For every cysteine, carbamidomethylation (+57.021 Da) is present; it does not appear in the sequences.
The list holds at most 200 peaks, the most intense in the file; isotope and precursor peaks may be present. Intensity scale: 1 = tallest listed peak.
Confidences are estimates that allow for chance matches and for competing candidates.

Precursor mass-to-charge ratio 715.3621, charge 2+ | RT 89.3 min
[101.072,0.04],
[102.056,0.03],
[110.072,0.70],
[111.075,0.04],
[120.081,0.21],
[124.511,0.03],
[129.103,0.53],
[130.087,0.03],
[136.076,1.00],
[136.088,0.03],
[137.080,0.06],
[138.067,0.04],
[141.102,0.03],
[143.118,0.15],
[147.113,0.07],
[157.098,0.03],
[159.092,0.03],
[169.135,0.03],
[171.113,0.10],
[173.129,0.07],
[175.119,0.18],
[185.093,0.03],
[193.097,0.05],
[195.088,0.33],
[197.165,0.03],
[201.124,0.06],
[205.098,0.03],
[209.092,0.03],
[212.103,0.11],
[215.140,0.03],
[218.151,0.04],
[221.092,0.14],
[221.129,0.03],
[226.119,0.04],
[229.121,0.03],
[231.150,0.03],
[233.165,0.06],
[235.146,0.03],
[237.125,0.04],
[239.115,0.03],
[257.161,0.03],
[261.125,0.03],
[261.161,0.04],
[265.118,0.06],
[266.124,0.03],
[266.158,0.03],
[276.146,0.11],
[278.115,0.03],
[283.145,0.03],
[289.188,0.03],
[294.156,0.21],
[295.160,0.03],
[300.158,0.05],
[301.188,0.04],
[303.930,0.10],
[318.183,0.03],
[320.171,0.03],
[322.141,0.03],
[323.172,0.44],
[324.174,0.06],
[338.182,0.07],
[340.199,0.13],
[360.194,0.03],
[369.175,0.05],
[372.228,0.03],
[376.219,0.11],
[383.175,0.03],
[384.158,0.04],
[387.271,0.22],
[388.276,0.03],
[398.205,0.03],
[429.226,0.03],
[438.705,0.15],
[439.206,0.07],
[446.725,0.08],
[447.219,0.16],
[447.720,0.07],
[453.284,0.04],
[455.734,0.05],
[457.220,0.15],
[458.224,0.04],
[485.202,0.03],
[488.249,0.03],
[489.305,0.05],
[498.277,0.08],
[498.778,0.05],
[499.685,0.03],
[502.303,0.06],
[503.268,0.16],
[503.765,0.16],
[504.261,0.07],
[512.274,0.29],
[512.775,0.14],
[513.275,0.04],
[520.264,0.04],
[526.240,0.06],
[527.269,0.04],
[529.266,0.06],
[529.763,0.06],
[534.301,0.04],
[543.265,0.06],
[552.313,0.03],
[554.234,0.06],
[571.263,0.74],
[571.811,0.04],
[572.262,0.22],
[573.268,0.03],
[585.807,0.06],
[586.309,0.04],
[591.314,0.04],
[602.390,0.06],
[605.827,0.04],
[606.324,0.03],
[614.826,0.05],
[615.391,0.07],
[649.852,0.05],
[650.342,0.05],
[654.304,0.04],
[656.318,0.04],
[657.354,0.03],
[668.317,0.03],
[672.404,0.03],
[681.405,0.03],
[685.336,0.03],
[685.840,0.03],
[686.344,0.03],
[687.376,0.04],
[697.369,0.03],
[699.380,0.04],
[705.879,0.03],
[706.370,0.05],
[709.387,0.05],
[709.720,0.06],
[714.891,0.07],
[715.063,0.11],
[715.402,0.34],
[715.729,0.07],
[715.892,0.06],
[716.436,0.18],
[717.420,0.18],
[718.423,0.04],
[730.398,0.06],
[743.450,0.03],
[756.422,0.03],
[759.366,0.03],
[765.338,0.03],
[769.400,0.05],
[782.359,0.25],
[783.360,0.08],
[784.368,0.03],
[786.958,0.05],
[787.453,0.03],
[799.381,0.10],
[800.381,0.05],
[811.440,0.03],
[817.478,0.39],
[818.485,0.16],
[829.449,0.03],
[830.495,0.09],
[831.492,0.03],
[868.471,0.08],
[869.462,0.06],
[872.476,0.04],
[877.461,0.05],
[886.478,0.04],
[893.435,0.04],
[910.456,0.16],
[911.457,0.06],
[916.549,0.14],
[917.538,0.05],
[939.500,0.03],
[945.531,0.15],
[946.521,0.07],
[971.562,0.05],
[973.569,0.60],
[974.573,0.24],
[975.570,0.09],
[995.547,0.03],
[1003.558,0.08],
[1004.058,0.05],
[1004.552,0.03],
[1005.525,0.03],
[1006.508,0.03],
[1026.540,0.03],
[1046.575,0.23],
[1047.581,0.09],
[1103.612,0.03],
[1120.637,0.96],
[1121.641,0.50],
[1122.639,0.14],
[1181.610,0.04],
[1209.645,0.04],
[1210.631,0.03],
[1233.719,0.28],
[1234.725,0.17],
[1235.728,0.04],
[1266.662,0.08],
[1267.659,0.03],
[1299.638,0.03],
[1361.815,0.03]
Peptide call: YGYTDIDLLSAAK (confidence 99%)
Modifications: none
Calculated mass: 1428.7137 Da
Precursor mass error: -2.8 ppm
Explained intensity: 17%
Bond coverage: 12 of 12
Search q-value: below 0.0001
Source protein: TGF-beta-activated kinase 1 and MAP3K7-binding protein 1 (Tab1, Q8CF89)
Species: Mus musculus
Peak annotations: 147.113 -> y1 | 218.151 -> y2 | 289.188 -> y3 | 376.219 -> y4 | 489.305 -> y5 | 602.390 -> y6 | 717.420 -> y7 | 830.495 -> y8 | 945.531 -> y9 | 1046.575 -> y10 | 1209.645 -> y11 | 1266.662 -> y12 | 221.092 -> b2 | 384.158 -> b3 | 485.202 -> b4 | 129.103 -> y1-H2O | 130.087 -> y1-NH3 | 201.124 -> y2-NH3 | 193.097 -> a2 | 706.370 -> prec-H2O++ | 136.076 -> Imm-Y | 137.080 -> Imm-Y 13C | 718.423 -> y7 13C | 831.492 -> y8 13C | 1047.581 -> y10 13C | 1267.659 -> y12 13C
Another precursor seems to contribute: HGVYNPNKIFGVTTLDIVR/3 at m/z 715.06, with 175.119 -> y1 | 195.088 -> b2 | 294.156 -> b3 | 387.271 -> y3 | 457.220 -> b4 | 502.303 -> y4 | 571.263 -> b5 | 668.317 -> b6 | 716.436 -> y6 | 782.359 -> b7 | 817.478 -> y7 | 910.456 -> b8 | 916.549 -> y8 | 973.569 -> y9 | 1120.637 -> y10 | 1233.719 -> y11 | 1361.815 -> y12

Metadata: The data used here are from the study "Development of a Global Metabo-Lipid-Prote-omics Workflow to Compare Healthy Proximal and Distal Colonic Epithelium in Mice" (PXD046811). The sample was taken from Mus musculus. Experimental condition: genotype: wild type; health: healthy. The digest was prepared with trypsin. Instrument: Q Exactive HF-X, HCD.